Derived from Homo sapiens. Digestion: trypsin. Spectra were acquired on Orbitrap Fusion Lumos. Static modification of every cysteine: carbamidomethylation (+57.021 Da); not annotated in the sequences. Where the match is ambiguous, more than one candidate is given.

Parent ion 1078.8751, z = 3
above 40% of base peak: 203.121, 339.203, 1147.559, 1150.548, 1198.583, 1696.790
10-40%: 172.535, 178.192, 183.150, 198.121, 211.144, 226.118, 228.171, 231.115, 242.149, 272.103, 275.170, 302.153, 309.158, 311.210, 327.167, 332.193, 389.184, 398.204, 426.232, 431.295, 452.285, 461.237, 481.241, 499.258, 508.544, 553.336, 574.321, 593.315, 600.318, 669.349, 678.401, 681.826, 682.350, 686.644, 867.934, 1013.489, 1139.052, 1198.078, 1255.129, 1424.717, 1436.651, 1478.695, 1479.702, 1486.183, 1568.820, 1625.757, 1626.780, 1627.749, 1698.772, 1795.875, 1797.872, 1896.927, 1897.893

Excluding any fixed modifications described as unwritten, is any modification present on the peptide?
No.

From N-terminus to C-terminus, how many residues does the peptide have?
29 residues.

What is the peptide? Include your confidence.
VMASPLQITPQTATVAFDNVHFEYIEGQK
Match probability: 99%
Other contenders: nothing close

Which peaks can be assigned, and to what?
m/z 275.170: y2
m/z 332.193: y3
m/z 461.237: y4
m/z 574.321: y5
m/z 1013.489: y8
m/z 1150.548: y9
m/z 1478.695: y12
m/z 1625.757: y13
m/z 1696.790: y14
m/z 1795.875: y15
m/z 1896.927: y16
m/z 1147.559: y20 2+
m/z 1198.078: y21 2+
m/z 231.115: b2
m/z 302.153: b3
m/z 389.184: b4
m/z 1139.052: y20-NH3 2+
m/z 203.121: a2
m/z 309.158: internal-TPQ-H2O
m/z 327.167: internal-TPQ
m/z 339.203: internal-PLQ
m/z 398.204: internal-PQTA
m/z 426.232: internal-SPLQ
m/z 452.285: internal-PLQI
m/z 553.336: internal-PLQIT
m/z 1198.583: y21 2+ isotope
m/z 1479.702: y12 isotope

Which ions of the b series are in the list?
b2, b3 and b4.